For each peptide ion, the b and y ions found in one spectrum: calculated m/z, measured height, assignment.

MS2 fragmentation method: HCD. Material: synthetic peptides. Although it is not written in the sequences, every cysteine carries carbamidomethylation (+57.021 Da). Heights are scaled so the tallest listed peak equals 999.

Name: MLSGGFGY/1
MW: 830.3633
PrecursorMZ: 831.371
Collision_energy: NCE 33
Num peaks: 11
182.0812 420 y1
239.1026 999 y2
245.1318 649 b2
332.1638 240 b3
386.1711 470 y3
443.1925 110 y4
446.2068 280 b5
587.2460 190 y6
593.2752 110 b6
650.2966 50 b7
700.3301 70 y7

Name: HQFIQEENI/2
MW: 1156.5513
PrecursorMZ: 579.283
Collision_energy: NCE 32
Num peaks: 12
132.1019 250 y1
246.1448 300 y2
263.6423 50 b4(2+)
266.1248 599 b2
327.6715 80 b5(2+)
392.1928 80 b6(2+)
413.1932 609 b3
526.2772 999 b4
654.3358 639 b5
783.3784 589 b6
912.4210 470 b7
1026.4640 230 b8

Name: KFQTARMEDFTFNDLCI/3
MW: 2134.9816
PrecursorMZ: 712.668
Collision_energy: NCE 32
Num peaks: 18
132.1019 280 y1
276.1707 180 b2
292.1326 999 y2
404.2292 320 b3
405.2166 30 y3
554.2662 110 b9(2+)
627.8004 170 b10(2+)
678.3243 410 b11(2+)
732.4152 20 b6
751.8585 220 b12(2+)
808.8799 110 b13(2+)
866.3934 959 b14(2+)
866.8871 889 y14(2+)
922.9354 70 b15(2+)
992.4982 40 b8
1107.5251 100 b9
1254.5936 40 b10
1355.6412 30 b11

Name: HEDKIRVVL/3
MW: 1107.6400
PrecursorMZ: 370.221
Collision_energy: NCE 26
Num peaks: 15
132.1019 430 y1
231.1703 50 y2
255.6190 20 b4(2+)
267.1088 190 b2
312.1610 20 b5(2+)
364.2631 40 y6(2+)
382.1357 140 b3
390.2116 410 b6(2+)
421.7766 20 y7(2+)
439.7458 549 b7(2+)
486.3398 200 y4
489.2800 999 b8(2+)
510.2307 80 b4
599.4239 130 y5
878.4843 30 b7

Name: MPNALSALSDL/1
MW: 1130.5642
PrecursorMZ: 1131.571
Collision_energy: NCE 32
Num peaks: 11
229.1005 80 b2
334.1609 80 y3
343.1435 321 b3
414.1806 999 b4
527.2646 494 b5
614.2966 344 b6
685.3338 459 b7
718.3981 69 y7
798.4178 184 b8
885.4499 92 b9
1000.4768 172 b10